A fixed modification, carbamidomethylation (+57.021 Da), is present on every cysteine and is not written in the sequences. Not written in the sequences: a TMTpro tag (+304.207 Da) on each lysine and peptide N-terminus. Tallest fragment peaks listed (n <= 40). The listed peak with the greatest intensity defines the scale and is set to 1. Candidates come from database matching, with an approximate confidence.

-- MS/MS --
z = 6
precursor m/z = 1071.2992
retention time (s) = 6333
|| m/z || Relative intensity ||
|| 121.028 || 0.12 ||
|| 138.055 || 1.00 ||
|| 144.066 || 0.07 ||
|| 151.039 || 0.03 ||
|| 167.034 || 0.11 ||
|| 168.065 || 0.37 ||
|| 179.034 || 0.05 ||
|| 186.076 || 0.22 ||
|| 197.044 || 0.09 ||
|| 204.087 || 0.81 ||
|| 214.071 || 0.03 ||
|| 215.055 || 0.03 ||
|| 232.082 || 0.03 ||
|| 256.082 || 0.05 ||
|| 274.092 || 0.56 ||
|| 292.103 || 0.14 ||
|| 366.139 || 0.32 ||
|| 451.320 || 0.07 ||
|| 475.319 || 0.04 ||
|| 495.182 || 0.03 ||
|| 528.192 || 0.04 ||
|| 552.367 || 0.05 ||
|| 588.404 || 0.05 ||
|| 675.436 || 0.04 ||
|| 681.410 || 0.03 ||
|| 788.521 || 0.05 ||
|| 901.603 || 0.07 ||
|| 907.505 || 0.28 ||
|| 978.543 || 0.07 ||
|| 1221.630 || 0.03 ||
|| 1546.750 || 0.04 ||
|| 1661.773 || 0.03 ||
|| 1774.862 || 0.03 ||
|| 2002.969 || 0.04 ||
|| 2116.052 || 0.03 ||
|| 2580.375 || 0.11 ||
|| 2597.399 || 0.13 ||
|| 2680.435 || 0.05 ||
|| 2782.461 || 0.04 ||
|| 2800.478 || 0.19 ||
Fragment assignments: 451.320 y1, 552.367 y2, 681.410 y3, 907.505 y5, 978.543 y6, 1221.630 y8, 475.319 b2, 588.404 b3, 675.436 b4, 788.521 b5, 901.603 b6, 138.055 HexNAc fragment, 144.066 HexNAc fragment, 168.065 HexNAc-2H2O, 186.076 HexNAc-H2O, 204.087 HexNAc, 274.092 NeuAc-H2O, 292.103 NeuAc, 366.139 HexHexNAc, 528.192 Hex2HexNAc, 2597.399 Y0, 2800.478 Y1
What it could be:
1. AVISLLN(HexNAc6Hex8Fuc1NeuAc4)ETMNEAPEETK (fairly confident)
Molecular formula: C246[13C]14H427N33[15N]4O144S
Theoretical neutral mass: 6421.7299 Da
Residues whose order the peaks leave open: A1-V2, N7-M10, N11-E12, P14-E15

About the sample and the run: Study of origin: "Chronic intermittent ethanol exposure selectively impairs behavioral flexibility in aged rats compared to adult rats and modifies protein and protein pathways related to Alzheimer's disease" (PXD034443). Organism(s): Rattus norvegicus. Experimental condition: material: hippocampus; time: young adult (8 weeks old at start); tmt mix: ethanol gavage and water gavage rats; fraction: 18. Digested with trypsin. The data come from Q Exactive HF.